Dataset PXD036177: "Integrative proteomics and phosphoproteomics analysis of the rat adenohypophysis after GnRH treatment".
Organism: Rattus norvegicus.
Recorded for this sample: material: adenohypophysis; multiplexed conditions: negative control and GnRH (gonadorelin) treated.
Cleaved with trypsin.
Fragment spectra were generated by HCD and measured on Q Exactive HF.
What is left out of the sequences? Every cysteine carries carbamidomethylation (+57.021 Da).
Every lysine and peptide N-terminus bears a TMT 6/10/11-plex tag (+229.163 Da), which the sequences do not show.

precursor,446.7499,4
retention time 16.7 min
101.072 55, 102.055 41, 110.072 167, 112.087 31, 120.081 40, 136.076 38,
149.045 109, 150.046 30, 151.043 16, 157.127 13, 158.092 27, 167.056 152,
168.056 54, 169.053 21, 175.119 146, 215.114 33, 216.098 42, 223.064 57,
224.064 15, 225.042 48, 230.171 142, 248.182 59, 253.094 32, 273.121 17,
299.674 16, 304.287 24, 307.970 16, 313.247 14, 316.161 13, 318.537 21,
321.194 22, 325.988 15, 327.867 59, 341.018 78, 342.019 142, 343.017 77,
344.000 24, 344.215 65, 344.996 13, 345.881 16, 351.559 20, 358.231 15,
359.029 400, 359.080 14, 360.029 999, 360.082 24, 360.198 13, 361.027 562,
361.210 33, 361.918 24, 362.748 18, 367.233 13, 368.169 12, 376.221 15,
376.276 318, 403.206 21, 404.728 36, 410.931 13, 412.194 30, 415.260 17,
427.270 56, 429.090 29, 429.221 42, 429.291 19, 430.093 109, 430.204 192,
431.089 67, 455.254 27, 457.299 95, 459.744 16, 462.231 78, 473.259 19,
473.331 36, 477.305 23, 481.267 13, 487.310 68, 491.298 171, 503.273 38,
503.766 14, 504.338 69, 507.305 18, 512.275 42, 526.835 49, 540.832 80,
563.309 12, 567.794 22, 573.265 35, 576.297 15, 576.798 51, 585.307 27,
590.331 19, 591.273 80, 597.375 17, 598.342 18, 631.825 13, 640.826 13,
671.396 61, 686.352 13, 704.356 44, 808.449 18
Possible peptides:
1. NIVDHTNEQQK (prob. 0.99)
Mods: only the fixed ones
Calculated mass: 1782.9630 Da
Error: +4.2 ppm
Share of listed intensity explained: 21%
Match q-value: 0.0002
Measured neutral mass: 1782.970 Da
Order not shown by the fragments: V3-D4
Fragment ions: 101.07 Imm-Q, 102.06 Imm-E, 110.07 Imm-H, 230.17 intact tag, 344.22 b1, 376.28 y1, 404.73 b5^2, 455.25 b6^2, 457.30 b2, 487.31 y2-NH3, 503.27 b7-H2O^2, 503.77 b7-NH3^2, 504.34 y2, 512.28 b7^2, 567.79 b8-H2O^2, 576.80 b8^2, 631.83 b9-H2O^2, 640.83 b9^2, 671.40 b4, 808.45 b5